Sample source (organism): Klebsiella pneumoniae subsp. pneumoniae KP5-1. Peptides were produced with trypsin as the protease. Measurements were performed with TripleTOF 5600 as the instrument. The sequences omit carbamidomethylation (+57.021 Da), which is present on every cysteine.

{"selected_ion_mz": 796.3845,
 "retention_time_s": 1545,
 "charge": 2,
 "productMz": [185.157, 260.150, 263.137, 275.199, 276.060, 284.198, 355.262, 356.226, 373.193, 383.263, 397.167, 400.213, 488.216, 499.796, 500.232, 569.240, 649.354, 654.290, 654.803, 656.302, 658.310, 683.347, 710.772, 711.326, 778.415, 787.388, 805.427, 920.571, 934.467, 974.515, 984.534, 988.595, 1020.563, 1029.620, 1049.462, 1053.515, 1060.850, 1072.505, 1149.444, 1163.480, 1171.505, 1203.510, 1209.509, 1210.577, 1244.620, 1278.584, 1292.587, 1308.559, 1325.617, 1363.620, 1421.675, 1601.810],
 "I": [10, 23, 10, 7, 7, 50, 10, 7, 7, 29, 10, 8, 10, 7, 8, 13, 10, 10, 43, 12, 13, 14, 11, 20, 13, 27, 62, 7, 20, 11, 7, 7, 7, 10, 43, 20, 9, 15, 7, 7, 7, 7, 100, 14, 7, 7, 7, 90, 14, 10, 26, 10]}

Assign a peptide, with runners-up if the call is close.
{"AVIVCDEPSTMELK": 0.99}

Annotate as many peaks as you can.
y(10)	1209.509
y(11)	1308.559
y(7)	805.427
b(3)	284.198
y(11)^2+	654.803
y(9)	1049.462
b(4)	383.263
b(7)	787.388
y(12)	1421.675
y(8)	934.467
y(12)^2+	711.326
b(10)	1072.505
b(6)	658.310
internal-IVCD	488.216
internal-CD	276.060
internal-IVC	373.193
b(11)	1203.510

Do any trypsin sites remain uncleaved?
It has none.